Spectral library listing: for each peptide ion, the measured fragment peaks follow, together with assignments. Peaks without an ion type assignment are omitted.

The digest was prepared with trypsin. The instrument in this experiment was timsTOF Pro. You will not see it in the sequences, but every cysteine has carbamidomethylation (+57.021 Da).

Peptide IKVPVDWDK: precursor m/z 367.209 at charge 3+
[244.134,26] y2-H2O;
[262.139,21] y2;
[312.153,47] int PVD;
[341.254,35] b3;
[448.222,40] y3;
[546.215,11] y4-NH3;
[563.244,100] y4;
[662.316,10] y5;
[759.375,29] y6
Match probability: 99%

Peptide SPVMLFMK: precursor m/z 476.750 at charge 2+
[284.157,15] b3;
[425.218,54] y3;
[433.236,55] y7²⁺;
[528.283,18] b5;
[538.306,58] y4;
[669.338,39] y5;
[768.423,100] y6;
[865.480,26] y7
Match probability: 98%

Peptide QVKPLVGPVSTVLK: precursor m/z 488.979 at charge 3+
[260.200,44] y2;
[270.145,24] int VST-H2O;
[288.155,12] int VST;
[325.224,20] int VKP;
[359.266,42] y3;
[367.233,17] int PLVG;
[372.236,23] y7²⁺;
[385.206,23] int PVST;
[436.255,21] b4-NH3;
[460.311,28] y4;
[484.275,24] int PVSTV;
[538.370,16] a5;
[547.344,91] y5;
[549.339,100] b5-NH3;
[566.370,22] b5;
[646.405,98] y6;
[647.422,29] b6-H2O;
[705.439,41] b7-NH3;
[743.468,67] y7;
[800.492,66] y8
Match probability: 99%

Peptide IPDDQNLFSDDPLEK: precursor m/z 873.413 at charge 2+
[258.144,1] y2-H2O;
[276.157,3] y2;
[441.195,4] b4;
[456.173,6] int PDDQ;
[462.231,3] int NLFS;
[468.281,1] y4-H2O;
[486.294,28] y4;
[569.254,7] b5;
[570.216,4] int PDDQN;
[601.315,6] y5;
[666.265,4] b6-NH3;
[683.299,11] b6;
[699.310,6] y6-NH3;
[779.363,3] b7-NH3;
[796.388,10] b7;
[803.380,9] y7;
[950.443,7] y8;
[1063.526,2] y9;
[1242.540,2] b11-H2O;
[1260.545,3] b11;
[1615.732,6] y14-NH3;
[1632.733,52] y14;
[1745.824,100] precursor
Match probability: 99%

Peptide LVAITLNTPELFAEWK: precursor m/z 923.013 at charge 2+
[213.163,28] b2;
[284.197,100] b3;
[286.176,11] int AIT;
[333.187,17] y2;
[369.289,36] a4;
[385.242,29] int VAIT;
[397.282,52] b4;
[399.261,11] int AITL;
[444.226,12] y3-H2O;
[462.230,17] y3;
[480.319,65] b5-H2O;
[498.327,39] b5;
[533.271,20] y4;
[593.404,15] b6-H2O;
[611.418,20] b6;
[680.348,10] y5;
[716.369,8] y12-NH3²⁺;
[793.423,17] y6;
[1019.531,45] y8;
[1120.583,9] y9;
[1216.593,11] y10-H2O;
[1217.591,15] y10-NH3;
[1543.819,22] y13-H2O;
[1614.843,35] y14-H2O
Match probability: 99%